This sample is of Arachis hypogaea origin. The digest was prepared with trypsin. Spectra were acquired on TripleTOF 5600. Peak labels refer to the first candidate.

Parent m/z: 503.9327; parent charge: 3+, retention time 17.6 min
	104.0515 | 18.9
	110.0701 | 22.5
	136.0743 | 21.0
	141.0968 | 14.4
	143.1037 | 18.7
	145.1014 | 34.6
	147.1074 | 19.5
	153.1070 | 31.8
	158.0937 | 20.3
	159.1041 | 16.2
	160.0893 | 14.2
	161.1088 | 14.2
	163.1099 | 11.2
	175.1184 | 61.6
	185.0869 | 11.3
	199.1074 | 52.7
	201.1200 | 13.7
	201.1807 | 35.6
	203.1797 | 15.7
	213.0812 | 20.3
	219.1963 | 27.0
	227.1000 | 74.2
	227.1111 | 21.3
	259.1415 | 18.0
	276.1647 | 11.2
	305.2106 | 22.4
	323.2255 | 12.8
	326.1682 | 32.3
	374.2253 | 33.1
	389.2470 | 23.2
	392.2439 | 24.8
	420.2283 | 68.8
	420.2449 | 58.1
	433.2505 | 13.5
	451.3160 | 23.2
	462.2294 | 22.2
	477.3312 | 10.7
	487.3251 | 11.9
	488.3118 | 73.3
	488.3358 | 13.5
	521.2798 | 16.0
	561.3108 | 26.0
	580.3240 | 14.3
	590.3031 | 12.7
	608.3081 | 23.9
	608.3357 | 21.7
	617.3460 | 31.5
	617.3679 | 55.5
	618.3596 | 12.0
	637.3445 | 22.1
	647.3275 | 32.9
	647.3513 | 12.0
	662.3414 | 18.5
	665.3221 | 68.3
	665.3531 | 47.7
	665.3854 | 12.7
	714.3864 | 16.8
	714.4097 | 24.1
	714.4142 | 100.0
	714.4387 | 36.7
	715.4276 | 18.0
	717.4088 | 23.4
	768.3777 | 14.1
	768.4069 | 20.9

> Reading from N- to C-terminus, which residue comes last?
Arginine (R)

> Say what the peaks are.
* 175.1184 = y1
* 276.1647 = y2
* 389.2470 = y3
* 488.3118 = y4
* 617.3679 = y5
* 714.4142 = y6
* 420.2449 = b1
* 521.2798 = b2
* 608.3081 = b3
* 665.3531 = b4
* 158.0937 = y1-NH3
* 259.1415 = y2-NH3
* 590.3031 = b3-H2O
* 647.3275 = b4-H2O
* 392.2439 = a1
* 580.3240 = a3
* 637.3445 = a4
* 326.1682 = int PEV
* 104.0515 = imm(M)
* 305.2106 = tag ion

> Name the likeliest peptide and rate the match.
[iTRAQ8plex]-DTSGMPEVLTR [high]